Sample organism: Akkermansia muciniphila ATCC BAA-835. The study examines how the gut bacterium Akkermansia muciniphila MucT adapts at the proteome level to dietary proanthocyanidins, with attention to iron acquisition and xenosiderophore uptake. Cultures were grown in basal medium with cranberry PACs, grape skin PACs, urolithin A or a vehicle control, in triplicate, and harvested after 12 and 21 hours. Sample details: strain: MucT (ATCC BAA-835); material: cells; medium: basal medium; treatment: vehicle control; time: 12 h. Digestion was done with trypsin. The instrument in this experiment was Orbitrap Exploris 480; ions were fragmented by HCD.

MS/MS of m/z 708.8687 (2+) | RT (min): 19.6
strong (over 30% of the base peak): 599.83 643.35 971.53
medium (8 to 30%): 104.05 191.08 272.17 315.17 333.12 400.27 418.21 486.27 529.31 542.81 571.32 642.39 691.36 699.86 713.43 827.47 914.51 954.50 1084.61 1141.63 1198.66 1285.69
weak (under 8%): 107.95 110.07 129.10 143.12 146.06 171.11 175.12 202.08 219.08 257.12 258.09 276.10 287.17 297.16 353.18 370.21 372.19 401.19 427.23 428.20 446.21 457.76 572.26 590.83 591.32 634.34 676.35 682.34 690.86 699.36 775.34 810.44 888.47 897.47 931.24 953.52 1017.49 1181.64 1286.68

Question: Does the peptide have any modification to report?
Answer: No modification to report.

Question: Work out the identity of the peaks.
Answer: 175.12 y1; 272.17 y2; 400.27 y3; 529.31 y4; 642.39 y5; 713.43 y6; 827.47 y7; 914.51 y8; 457.76 y8²⁺; 971.53 y9; 486.27 y9²⁺; 1084.61 y10; 542.81 y10²⁺; 1141.63 y11; 571.32 y11²⁺; 1198.66 y12; 599.83 y12²⁺; 1285.69 y13; 643.35 y13²⁺; 219.08 b2; 276.10 b3; 333.12 b4; 446.21 b5; 775.34 b9; 810.44 y7-NH3; 897.47 y8-NH3; 953.52 y9-H2O; 954.50 y9-NH3; 590.83 y12-H2O²⁺; 591.32 y12-NH3²⁺; 634.34 y13-H2O²⁺; 258.09 b3-H2O; 428.20 b5-H2O; 572.26 b7-H2O; 191.08 a2; 418.21 a5; 699.86 precursor-H2O²⁺; 143.12 int GL-CO; 171.11 int GL; 202.08 int SN; 315.17 int SGGL; 372.19 int LGSN; 104.05 immonium M

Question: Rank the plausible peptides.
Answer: MSGGLGSNALEKPR
Posterior probability: 99%

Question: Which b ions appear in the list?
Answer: b2, b3, b4, b5 and b9.

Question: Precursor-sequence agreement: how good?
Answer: Theoretical m/z = 708.8668, thus error = +2.6 ppm.

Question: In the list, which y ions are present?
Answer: y1, y2, y3, y4, y5, y6, y7, y8, y9, y10, y11, y12 and y13.